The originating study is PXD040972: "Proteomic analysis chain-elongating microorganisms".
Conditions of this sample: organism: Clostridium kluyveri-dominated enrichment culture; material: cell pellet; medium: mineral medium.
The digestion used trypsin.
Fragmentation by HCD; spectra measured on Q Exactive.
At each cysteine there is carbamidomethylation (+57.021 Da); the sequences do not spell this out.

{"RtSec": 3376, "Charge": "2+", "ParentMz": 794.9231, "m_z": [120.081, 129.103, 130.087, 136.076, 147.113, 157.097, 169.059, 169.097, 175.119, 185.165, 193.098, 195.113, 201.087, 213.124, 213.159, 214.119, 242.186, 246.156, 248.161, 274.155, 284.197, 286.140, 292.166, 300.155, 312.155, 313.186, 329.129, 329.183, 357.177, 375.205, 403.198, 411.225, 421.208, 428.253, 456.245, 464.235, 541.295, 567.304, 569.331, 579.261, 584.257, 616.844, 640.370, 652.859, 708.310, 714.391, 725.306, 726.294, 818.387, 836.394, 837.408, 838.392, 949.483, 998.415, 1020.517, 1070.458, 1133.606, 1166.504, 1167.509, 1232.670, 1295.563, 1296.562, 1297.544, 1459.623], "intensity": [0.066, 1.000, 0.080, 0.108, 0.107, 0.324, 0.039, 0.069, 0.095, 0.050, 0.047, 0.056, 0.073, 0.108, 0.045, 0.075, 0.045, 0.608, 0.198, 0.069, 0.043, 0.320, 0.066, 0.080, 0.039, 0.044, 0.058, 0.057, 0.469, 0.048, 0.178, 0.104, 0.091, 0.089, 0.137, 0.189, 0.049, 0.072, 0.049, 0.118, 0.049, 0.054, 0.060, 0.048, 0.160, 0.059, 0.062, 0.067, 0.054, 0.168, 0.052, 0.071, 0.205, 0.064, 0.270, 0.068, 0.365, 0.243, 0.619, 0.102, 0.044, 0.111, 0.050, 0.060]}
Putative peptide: GVEAVLAIKEN(+0.98)SETK
Confidence: near certain
Runners-up: none
Precursor mass error: -2.5 ppm; Explained intensity: 57%; Bonds covered: 12 of 14; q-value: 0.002; Residues the ladder does not order: G1-V2, S12-E13
Assignments:
a2	129.103
b4	357.177
y10	1133.606
b2	157.097
b3	286.140
y9	1020.517
y8	949.483
y2	248.161
y4	464.235
y7	836.394
y6	708.310
b5	456.245
y5	579.261
y1	147.113
y11	1232.670
a5	428.253
int VEA	300.155
y1-17	130.087
int EA	201.087
y10(2+)	567.304
b7	640.370
a4	329.183
y7-18	818.387
y11(2+)	616.844
int VL-28	185.165
b6	569.331
int VL	213.159
int IK	242.186
int AVL	284.197